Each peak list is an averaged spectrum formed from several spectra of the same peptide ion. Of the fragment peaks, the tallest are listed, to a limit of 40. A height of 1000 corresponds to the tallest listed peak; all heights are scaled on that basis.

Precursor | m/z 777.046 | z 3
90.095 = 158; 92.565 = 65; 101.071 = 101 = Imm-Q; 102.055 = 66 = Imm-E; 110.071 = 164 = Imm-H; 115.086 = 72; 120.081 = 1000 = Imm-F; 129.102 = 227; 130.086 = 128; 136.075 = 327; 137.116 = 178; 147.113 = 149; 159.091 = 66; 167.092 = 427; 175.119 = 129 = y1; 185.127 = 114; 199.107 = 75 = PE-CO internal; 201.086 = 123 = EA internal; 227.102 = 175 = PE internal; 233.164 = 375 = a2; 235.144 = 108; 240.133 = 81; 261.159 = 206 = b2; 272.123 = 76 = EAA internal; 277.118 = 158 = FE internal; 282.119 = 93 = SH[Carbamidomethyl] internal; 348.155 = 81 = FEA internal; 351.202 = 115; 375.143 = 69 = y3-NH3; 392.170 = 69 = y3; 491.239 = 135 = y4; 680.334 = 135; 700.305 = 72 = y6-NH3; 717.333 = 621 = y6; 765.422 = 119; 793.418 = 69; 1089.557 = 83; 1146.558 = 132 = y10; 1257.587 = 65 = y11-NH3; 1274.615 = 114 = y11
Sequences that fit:
* IFEAAELSH[Carbamidomethyl]QTNTLPEVC[Carbamidomethyl]GR (80%)

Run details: Source organism: Escherichia coli. The fragmentation method was HCD.